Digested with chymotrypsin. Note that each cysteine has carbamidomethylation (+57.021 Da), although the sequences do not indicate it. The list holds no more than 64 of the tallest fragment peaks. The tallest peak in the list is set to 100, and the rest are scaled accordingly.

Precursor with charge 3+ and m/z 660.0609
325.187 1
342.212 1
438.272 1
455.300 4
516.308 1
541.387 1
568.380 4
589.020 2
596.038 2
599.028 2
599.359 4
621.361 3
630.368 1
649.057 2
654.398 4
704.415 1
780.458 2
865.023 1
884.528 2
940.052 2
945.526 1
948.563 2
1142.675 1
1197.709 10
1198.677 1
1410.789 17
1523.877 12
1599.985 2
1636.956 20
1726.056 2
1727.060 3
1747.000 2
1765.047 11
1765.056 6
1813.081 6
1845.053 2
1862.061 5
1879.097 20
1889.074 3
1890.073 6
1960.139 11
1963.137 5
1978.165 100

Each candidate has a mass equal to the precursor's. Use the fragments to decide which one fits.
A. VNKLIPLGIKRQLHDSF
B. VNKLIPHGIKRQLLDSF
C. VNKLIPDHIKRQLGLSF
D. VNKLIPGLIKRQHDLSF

C: VNKLIPDHIKRQLGLSF.

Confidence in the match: 0.99
Labelled peaks:
* 948.563 = y8
* 1410.789 = y12
* 1523.877 = y13
* 1636.956 = y14
* 1765.047 = y15
* 589.020 = y15^3+
* 1879.097 = y16
* 940.052 = y16^2+
* 342.212 = b3
* 455.300 = b4
* 568.380 = b5
* 780.458 = b7
* 1726.056 = b15
* 1813.081 = b16
* 1862.061 = y16-NH3
* 325.187 = b3-NH3
* 438.272 = b4-NH3
* 1978.165 = precursor
* 1727.060 = b15 isotope